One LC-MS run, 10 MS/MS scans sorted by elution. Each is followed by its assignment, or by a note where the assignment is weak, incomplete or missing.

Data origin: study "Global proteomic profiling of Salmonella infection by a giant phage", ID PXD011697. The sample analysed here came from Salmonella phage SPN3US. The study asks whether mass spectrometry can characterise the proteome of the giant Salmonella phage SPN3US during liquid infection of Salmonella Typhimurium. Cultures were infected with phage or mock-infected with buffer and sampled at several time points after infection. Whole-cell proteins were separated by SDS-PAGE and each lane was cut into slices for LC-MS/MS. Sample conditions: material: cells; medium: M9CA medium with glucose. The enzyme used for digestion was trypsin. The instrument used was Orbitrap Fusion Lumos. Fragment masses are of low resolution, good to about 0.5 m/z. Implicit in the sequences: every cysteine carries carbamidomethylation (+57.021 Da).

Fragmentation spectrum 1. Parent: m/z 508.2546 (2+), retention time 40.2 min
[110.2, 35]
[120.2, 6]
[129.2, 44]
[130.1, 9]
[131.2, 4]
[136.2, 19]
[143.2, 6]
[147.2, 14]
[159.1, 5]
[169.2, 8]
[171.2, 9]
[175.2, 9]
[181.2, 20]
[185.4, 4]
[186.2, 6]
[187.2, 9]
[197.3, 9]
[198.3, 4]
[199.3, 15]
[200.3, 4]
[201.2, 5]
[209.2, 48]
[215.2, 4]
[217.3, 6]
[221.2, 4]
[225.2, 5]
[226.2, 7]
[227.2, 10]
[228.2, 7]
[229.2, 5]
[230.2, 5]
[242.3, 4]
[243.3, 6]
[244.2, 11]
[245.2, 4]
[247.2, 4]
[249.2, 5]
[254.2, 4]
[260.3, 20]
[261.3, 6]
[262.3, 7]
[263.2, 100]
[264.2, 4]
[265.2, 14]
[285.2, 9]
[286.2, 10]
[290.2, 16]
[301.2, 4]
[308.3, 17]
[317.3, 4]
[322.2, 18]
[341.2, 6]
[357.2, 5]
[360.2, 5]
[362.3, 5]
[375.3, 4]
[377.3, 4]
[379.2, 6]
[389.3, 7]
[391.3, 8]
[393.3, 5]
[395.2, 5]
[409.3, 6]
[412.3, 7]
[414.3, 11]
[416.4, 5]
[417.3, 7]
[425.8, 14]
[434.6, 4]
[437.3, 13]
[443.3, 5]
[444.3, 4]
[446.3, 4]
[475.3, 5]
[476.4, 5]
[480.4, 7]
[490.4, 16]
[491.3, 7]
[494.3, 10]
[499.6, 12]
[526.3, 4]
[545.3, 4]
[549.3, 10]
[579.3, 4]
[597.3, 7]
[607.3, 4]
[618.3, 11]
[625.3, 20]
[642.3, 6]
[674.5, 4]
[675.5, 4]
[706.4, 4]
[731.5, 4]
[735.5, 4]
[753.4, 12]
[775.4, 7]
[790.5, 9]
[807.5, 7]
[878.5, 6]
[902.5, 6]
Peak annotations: 120.2 immonium F | 181.2 a2 | 209.2 b2 | 263.2 y2 | 290.2 b3-H2O | 308.3 b3 | 391.3 y3 | 425.8 b8²⁺ | 437.3 b4 | 494.3 b5 | 499.6 precursor-H2O²⁺ | 579.3 y5 | 607.3 b6-H2O | 625.3 b6 | 735.5 b7-H2O | 753.4 b7 | 790.5 y7-NH3 | 807.5 y7 | 878.5 y8
Peptide matches:
1. HAVEGMKPF - high
Calculated monoisotopic mass: 1014.4957 Da

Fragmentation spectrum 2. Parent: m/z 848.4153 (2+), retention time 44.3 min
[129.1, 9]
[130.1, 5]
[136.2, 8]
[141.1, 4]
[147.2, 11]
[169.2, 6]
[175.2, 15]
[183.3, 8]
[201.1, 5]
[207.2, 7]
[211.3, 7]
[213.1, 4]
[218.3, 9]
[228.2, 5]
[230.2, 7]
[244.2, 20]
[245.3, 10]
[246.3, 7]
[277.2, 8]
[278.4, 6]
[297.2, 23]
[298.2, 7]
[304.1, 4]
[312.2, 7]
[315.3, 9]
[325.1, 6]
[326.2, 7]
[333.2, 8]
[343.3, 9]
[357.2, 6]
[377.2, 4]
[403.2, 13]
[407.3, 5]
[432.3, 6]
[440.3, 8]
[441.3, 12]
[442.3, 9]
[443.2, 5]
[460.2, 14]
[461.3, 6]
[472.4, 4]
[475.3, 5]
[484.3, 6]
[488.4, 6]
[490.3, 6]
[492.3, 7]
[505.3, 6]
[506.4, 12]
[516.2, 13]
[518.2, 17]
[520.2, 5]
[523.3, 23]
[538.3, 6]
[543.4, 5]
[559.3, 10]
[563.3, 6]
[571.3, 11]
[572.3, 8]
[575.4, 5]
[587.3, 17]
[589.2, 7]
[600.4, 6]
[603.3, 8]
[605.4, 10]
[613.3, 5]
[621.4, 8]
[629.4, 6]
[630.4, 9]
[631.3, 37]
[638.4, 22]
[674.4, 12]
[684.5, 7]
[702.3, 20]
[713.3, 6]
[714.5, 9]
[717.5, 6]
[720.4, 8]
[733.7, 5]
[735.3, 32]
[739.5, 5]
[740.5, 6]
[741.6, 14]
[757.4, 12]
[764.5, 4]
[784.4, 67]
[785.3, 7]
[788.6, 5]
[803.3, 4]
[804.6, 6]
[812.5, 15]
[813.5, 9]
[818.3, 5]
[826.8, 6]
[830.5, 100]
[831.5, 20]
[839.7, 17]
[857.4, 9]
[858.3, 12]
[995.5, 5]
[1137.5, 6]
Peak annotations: 136.2 immonium Y | 175.2 y1 | 230.2 a2 | 312.2 b3-NH3 | 403.2 y3 | 442.3 b4 | 460.2 y4 | 461.3 y4 M+1 | 543.4 a5 | 559.3 y5 | 571.3 b5 | 674.4 y6 | 830.5 a8 | 858.3 b8 | 995.5 y9
Peptide matches:
1. KEAIEETGYDVGEVR with an M+1 precursor - high
Calculated monoisotopic mass: 1693.8159 Da

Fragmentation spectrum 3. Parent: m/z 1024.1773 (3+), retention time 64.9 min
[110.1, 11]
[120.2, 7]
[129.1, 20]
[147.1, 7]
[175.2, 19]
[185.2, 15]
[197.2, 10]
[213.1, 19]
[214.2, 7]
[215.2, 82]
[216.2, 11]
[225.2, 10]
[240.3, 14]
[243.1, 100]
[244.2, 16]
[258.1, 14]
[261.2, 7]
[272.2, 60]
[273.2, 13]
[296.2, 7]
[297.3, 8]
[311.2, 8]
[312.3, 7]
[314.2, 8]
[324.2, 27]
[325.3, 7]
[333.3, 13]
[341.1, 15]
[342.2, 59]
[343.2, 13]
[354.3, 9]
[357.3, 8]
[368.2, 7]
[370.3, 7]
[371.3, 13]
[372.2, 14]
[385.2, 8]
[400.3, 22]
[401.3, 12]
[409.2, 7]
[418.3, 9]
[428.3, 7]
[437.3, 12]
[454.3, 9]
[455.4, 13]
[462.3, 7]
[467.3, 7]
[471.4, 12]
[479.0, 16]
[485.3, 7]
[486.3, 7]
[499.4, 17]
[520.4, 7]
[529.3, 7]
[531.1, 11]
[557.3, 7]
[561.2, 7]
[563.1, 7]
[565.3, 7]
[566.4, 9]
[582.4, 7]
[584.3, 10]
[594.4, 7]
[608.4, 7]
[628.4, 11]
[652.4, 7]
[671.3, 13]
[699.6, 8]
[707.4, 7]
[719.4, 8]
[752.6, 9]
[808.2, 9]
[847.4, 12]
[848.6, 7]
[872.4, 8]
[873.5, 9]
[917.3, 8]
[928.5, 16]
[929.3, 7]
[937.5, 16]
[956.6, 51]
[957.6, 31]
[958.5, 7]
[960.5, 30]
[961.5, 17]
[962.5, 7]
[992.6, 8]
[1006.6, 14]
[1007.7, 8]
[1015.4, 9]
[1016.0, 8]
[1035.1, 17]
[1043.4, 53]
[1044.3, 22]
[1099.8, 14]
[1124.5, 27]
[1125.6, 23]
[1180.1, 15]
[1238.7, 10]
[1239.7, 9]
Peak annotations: 110.1 immonium H | 175.2 y1 | 215.2 a2 | 225.2 b2-H2O | 243.1 b2 | 272.2 y2 | 324.2 b3-H2O | 342.2 b3 | 400.3 y3 | 437.3 b4-H2O | 455.4 b4 | 479.0 y8²⁺ | 499.4 y4 | 566.4 b5-H2O | 584.3 b5 | 628.4 y5 | 699.6 y6 | 752.6 y13²⁺ | 872.4 b7 | 873.5 y15²⁺ | 917.3 b15²⁺ | 937.5 y16²⁺ | 956.6 y8 | 957.6 y8 M+1 | 1043.4 y18²⁺ | 1124.5 y10 | 1125.6 y10 M+1 | 1180.1 y20²⁺ | 1238.7 y11 | 1239.7 y11 M+1
Peptide matches:
1. EIVLEQCLPDQLQ[+0.9840]HQNPAPCAEVKPR - very low
2. EIVLEQCLPDQLQHQN[+0.9840]PAPCAEVKPR - very low
3. EIVLEQCLPDQLQHQ[+0.9840]NPAPCAEVKPR - very low
4. EIVLEQCLPDQ[+0.9840]LQHQNPAPCAEVKPR - very low
The site of the modification is ambiguous.

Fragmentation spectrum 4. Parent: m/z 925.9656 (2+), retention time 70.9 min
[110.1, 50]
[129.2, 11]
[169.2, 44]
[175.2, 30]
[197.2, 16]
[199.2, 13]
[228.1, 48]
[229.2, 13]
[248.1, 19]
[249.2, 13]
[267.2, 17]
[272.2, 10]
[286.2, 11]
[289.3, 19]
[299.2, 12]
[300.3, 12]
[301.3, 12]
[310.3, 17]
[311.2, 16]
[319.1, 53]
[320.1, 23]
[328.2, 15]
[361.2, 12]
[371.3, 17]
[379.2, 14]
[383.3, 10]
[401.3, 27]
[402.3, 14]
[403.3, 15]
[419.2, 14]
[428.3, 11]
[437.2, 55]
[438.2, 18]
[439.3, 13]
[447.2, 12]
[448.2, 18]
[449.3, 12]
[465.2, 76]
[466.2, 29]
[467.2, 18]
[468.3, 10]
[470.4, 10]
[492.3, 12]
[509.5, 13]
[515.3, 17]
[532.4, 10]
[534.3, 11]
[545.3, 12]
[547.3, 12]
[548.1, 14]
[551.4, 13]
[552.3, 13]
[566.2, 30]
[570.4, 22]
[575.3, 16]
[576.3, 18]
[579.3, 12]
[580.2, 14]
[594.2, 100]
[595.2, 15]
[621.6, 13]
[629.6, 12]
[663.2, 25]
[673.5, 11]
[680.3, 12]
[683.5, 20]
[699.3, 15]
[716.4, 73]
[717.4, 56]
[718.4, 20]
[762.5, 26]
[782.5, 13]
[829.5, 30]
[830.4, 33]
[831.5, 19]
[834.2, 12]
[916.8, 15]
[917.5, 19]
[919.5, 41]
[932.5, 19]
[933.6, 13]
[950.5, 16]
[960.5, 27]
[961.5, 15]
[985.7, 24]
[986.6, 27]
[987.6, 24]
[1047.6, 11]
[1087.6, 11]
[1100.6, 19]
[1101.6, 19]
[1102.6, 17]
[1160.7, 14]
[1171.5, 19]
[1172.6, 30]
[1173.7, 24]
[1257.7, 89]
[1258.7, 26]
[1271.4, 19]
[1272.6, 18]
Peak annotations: 110.1 immonium H | 175.2 y1 | 328.2 b3 | 447.2 b4-H2O | 465.2 b4 | 466.2 b4 M+1 | 566.2 a5 | 570.4 y4 | 594.2 b5 | 595.2 b5 M+1 | 629.6 y10²⁺ | 663.2 a6 | 683.5 y5 | 762.5 y12²⁺ | 782.5 y6 | 919.5 y7 | 932.5 b8 | 933.6 b8 M+1 | 1047.6 y8 | 1160.7 y9 | 1257.7 y10 | 1258.7 y10 M+1
Peptide matches:
1. [+26.0157]-EGDHEPLQHVIFFTR - medium

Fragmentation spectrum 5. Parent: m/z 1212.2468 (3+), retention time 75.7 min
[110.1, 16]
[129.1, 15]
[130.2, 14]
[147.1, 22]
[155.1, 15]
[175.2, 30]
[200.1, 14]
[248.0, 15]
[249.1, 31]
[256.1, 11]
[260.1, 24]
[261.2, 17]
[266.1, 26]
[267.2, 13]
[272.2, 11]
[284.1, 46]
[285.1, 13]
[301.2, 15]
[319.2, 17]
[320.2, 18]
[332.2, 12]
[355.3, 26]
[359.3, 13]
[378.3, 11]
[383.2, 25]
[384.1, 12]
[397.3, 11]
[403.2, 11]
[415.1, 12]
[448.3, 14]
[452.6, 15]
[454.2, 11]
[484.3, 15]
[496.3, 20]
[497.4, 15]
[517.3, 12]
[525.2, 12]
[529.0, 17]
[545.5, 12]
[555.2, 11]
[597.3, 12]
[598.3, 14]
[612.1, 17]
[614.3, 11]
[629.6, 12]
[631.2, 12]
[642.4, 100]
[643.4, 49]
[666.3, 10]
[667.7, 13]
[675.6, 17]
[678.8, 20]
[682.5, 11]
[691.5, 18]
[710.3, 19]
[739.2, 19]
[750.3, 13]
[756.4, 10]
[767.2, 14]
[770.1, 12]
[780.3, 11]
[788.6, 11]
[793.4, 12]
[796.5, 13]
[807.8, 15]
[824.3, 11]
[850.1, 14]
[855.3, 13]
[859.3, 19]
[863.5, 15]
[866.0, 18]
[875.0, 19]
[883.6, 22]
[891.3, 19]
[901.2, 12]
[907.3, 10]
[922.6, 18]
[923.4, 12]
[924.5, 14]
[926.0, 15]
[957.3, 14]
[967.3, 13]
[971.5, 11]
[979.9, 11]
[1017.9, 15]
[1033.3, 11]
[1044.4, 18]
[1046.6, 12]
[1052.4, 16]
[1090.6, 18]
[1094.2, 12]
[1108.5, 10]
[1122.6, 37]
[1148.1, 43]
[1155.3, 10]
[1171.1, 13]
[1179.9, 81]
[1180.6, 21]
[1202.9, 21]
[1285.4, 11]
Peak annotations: 147.1 y1 | 248.0 b2-H2O | 249.1 b2-NH3 | 266.1 b2 | 319.2 y3 | 448.3 y4 or b8²⁺ | 484.3 b4 | 545.5 b10²⁺ | 597.3 b5 | 710.3 b6 | 866.0 b16²⁺
Peptide matches:
1. HQAFLLANHGPVVCGENLQEAANNTEELEETAK with an M+1 precursor - low
2. HQAFLLAN[+0.9840]HGPVVCGENLQEAANNTEELEETAK - very low
3. HQAFLLANHGPVVCGEN[+0.9840]LQEAANNTEELEETAK - very low
The extra dalton could be deamidation or an isotope peak.

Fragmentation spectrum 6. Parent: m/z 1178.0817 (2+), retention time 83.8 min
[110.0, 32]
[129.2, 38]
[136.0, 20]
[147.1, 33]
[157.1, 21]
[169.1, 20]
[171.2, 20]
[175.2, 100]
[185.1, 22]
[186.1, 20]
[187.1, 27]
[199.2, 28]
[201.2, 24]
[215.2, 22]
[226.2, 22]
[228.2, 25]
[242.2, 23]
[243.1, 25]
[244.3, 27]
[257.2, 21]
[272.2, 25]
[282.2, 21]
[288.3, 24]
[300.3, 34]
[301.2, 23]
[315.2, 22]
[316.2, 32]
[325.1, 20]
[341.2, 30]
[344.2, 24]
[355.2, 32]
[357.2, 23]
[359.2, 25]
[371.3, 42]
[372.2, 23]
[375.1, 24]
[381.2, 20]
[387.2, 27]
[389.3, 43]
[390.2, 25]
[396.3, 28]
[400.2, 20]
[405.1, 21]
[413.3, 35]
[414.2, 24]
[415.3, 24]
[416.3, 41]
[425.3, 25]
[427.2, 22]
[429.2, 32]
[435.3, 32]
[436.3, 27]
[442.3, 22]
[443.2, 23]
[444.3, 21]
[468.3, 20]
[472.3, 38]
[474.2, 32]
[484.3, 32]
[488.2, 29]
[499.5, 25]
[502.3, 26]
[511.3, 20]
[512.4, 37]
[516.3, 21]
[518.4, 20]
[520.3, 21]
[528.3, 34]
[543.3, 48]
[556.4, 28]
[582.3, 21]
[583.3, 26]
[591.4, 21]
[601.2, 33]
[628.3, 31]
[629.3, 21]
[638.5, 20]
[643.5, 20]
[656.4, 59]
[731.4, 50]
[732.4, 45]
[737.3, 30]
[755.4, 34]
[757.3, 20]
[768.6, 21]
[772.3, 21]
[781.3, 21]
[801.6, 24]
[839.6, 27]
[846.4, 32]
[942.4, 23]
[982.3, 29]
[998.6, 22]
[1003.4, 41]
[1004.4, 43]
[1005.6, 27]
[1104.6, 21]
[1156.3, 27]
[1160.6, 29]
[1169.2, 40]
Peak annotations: 110.0 immonium H | 136.0 immonium Y | 175.2 y1 | 226.2 b2-H2O | 244.3 b2 | 288.3 y2 | 357.2 b3 | 416.3 y3 | 472.3 b4 | 543.3 b5 | 628.3 a6 | 656.4 b6 | 731.4 y5 | 755.4 b7 | 846.4 y6 | 1169.2 precursor-H2O²⁺
Peptide matches:
1. KDLDAIVN[+0.9840]EPLHYDWEQLR - very low
2. KDLDAIVNEPLHYDWEQ[+0.9840]LR - very low
The site of the modification is ambiguous.

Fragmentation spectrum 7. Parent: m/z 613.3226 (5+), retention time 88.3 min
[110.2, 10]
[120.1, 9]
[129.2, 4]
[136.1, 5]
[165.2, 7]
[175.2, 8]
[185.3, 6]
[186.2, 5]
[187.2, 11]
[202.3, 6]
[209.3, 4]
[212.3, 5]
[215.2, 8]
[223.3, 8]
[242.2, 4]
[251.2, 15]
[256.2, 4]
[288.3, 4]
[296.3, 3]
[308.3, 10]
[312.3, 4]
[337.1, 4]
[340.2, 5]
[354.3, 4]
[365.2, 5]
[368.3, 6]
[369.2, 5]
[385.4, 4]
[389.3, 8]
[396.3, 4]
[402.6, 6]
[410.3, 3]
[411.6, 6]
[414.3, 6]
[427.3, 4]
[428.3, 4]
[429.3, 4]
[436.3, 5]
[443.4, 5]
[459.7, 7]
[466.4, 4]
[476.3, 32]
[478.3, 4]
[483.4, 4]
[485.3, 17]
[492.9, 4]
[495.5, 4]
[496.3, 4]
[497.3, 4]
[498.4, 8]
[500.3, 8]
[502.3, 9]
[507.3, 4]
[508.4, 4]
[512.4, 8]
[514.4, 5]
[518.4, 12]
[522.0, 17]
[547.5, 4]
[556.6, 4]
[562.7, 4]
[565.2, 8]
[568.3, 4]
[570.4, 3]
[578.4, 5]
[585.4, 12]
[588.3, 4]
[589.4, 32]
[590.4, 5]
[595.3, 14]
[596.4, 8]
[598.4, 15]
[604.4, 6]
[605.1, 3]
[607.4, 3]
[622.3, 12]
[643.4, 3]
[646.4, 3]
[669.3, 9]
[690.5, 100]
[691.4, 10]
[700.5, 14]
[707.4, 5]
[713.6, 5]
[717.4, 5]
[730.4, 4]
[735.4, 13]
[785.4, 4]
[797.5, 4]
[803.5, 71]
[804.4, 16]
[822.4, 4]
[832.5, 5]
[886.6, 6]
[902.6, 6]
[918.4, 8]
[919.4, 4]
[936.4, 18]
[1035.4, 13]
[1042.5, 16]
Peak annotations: no ion series assigned
Peptide matches: not identified

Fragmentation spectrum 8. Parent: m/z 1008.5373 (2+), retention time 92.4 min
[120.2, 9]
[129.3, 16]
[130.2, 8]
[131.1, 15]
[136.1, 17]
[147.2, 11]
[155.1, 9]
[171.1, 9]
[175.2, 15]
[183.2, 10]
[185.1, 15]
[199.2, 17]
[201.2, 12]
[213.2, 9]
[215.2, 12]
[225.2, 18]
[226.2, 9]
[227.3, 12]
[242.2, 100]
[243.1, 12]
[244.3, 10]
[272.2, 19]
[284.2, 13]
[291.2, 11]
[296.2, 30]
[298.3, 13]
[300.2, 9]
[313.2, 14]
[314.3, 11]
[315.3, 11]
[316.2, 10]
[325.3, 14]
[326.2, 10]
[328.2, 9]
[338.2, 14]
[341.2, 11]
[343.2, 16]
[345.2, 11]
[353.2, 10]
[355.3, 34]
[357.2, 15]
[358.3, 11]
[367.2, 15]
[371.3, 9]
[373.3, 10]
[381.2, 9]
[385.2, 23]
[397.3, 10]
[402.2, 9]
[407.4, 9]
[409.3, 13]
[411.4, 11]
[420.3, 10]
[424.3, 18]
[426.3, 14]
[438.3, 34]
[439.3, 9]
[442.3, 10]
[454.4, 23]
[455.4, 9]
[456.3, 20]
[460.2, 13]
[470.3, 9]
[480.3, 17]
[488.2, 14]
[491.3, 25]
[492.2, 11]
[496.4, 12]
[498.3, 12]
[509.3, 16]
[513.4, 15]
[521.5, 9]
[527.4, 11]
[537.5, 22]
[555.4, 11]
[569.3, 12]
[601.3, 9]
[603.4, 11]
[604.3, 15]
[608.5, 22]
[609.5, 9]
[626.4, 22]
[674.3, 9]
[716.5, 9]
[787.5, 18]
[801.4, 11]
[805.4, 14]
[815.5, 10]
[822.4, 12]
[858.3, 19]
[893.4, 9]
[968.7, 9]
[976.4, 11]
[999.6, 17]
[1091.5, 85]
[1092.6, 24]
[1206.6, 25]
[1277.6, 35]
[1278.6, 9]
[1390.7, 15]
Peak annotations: 147.2 y1 | 225.2 b2-NH3 | 242.2 b2 | 291.2 y3 | 338.2 b3-NH3 | 355.3 b3 | 402.2 y4-H2O | 420.3 y4 | 438.3 b4-H2O | 456.3 b4 | 491.3 y5 | 527.4 a5 | 537.5 b5-H2O or y10-H2O²⁺ | 555.4 b5 | 604.3 y6 | 608.5 b6-H2O | 609.5 b6-H2O M+1 | 626.4 b6 | 805.4 y7-NH3 | 822.4 y7 | 893.4 y8 | 999.6 precursor-H2O²⁺ | 1091.5 y10 | 1092.6 y10 M+1 | 1206.6 y11 | 1277.6 y12 | 1278.6 y12 M+1 | 1390.7 y13
Peptide matches:
1. LQLTVAIADPTAW[+31.9898]IAEGSK - fairly high
Calculated monoisotopic mass: 2015.0575 Da

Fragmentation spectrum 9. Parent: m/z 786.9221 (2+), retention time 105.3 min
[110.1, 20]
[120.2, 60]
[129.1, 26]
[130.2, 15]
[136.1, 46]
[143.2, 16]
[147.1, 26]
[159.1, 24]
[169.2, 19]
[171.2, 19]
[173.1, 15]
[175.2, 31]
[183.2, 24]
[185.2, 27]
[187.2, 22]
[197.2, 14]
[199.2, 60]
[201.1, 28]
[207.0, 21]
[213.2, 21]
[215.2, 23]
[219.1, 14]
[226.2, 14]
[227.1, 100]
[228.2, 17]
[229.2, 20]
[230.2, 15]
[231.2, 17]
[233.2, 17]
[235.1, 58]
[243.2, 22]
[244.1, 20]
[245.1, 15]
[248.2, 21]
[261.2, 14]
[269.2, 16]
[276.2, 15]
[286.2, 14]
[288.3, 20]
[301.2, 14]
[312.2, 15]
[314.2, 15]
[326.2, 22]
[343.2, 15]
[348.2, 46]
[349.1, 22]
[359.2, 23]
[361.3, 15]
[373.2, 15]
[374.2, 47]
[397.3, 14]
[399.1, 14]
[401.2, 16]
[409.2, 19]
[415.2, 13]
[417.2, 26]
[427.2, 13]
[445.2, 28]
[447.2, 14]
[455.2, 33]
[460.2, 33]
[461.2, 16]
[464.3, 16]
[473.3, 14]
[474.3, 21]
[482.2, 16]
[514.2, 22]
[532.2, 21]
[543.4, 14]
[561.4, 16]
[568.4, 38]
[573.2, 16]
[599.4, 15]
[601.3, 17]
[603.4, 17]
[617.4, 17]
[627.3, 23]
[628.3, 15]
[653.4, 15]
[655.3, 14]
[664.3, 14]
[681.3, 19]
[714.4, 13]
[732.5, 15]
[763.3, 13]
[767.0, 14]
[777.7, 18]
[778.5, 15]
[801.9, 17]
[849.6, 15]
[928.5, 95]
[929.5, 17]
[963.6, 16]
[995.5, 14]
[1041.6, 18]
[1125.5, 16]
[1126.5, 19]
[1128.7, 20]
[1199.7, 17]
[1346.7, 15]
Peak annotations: 120.2 immonium F | 129.1 y1-H2O | 147.1 y1 | 199.2 a2 | 227.1 b2 | 248.2 y2 | 343.2 y3-H2O | 361.3 y3 | 374.2 b3 | 417.2 a4 | 427.2 b4-H2O | 445.2 b4 | 474.3 y4 | 514.2 b5-H2O | 532.2 b5 | 603.4 y5 | 617.4 a6 | 627.3 b6-H2O | 732.5 y6 | 928.5 y8 | 929.5 y8 M+1 | 1041.6 y9 | 1128.7 y10 | 1199.7 y11 | 1346.7 y12
Peptide matches:
1. PEFASLPVEELITK - fairly high
Calculated monoisotopic mass: 1571.8447 Da

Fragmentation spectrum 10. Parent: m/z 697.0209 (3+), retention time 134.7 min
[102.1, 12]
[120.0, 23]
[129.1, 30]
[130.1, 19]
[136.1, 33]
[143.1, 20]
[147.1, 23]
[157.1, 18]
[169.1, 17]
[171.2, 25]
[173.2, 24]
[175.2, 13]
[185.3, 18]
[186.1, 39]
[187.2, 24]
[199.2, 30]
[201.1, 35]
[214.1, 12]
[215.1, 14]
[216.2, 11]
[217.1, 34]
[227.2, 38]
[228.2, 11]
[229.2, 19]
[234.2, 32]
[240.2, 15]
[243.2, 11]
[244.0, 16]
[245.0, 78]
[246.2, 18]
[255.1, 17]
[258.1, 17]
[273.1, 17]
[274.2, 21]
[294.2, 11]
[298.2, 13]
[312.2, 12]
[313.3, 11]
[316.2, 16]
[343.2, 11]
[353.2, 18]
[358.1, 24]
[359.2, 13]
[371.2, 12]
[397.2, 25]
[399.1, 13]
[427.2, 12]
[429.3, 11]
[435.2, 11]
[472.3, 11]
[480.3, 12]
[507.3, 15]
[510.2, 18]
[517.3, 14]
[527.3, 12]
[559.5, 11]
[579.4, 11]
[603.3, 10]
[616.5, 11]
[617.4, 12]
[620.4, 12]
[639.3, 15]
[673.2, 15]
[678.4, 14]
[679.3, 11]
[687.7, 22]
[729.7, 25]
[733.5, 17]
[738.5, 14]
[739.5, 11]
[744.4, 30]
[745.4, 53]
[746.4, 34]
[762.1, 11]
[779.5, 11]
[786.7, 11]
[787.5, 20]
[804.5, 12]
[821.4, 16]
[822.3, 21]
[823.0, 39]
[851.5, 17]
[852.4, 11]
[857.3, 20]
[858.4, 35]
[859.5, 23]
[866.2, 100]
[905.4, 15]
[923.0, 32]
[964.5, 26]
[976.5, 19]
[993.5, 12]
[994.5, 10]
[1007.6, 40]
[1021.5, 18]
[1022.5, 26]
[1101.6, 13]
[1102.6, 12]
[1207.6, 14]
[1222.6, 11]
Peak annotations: 129.1 y1-H2O | 136.1 immonium Y | 147.1 y1 | 199.2 y3²⁺ | 234.2 y2 | 397.2 y3 | 510.2 y4 | 517.3 b5 | 639.3 y5 | 729.7 y12²⁺ | 738.5 y6 | 745.4 b7 | 851.5 y7 | 852.4 y7 M+1 | 866.2 y15²⁺ | 923.0 y16²⁺ | 964.5 y8 | 1101.6 y9
Peptide matches:
1. [+43.0058]-SDLSADINEHLIVELYSK - fairly high
Calculated monoisotopic mass: 2088.0375 Da